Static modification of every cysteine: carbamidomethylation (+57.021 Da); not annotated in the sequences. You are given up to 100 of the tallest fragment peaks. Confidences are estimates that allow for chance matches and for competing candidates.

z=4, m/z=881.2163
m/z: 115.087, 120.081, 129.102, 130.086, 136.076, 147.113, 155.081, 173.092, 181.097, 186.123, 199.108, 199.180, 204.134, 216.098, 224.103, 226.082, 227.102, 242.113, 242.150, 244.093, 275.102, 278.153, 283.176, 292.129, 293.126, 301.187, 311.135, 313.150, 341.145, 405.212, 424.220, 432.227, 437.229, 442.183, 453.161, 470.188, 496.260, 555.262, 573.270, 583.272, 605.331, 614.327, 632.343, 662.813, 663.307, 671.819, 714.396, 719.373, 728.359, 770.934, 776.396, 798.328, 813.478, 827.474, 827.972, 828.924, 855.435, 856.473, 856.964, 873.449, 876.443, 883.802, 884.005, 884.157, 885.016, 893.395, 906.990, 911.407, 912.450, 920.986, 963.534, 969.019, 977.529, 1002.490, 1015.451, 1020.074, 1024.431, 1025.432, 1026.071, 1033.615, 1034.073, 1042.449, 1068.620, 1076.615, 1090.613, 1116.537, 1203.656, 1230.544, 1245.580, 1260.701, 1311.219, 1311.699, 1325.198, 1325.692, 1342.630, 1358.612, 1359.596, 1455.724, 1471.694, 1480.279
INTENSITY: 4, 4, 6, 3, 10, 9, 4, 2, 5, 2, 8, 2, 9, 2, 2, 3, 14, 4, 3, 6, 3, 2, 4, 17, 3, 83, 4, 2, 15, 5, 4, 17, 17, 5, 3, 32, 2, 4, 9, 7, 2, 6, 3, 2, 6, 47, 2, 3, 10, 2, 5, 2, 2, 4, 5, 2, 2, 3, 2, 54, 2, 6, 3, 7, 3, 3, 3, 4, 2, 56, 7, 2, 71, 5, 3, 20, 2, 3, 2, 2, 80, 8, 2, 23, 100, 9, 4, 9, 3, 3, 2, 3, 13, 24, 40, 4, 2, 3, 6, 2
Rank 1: IANDIRFLGSGPRSGLGELILPENEPGSSIMPGK
Posterior probability: 90%
Lower-ranked matches: none
PTMs: none
Precursor error: +0.4 ppm
Explained intensity: 78%
Organism: Homo sapiens
Neutral mass: 3520.836 Da
Order not shown by the fragments: I1-G17, S29-I30
Peak labels: y1 (147.113); y2 (204.134); y3 (301.187); y4 (432.227); y6 (632.343); y7 (719.373); y8 (776.396); y9 (873.449); y9²⁺ (437.229); y10 (1002.490); y11 (1116.537); y12 (1245.580); y13 (1342.630); y13²⁺ (671.819); y14 (1455.724); y14²⁺ (728.359); b17²⁺ (856.473); b18²⁺ (920.986); b18³⁺ (614.327); b19²⁺ (977.529); b20²⁺ (1034.073); b21²⁺ (1090.613); b23²⁺ (1203.656); b25²⁺ (1325.198); b25³⁺ (883.802); y1-H2O (129.102); y1-NH3 (130.086); y2-H2O (186.123); y3-H2O (283.176); y9-H2O (855.435); y13-H2O²⁺ (662.813); y13-NH3²⁺ (663.307); b19-NH3²⁺ (969.019); b29-H2O²⁺ (1480.279); int. GP (155.081); int. PE-CO (199.108); int. EN-CO (216.098); int. SGP-H2O (224.103); int. EN-H2O (226.082); int. PE (227.102); int. SGP (242.113); int. EN (244.093); int. PEN (341.145); int. FLGS (405.212); int. PENE (470.188); int. PGSSIM (573.270); imm. F (120.081); b25²⁺ isotope (1325.692)

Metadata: Material from Homo sapiens was analysed. Conditions of this sample: method: Q Exactive, LC-MS/MS. The proteins underwent trypsin digestion. Which fragmentation method? HCD.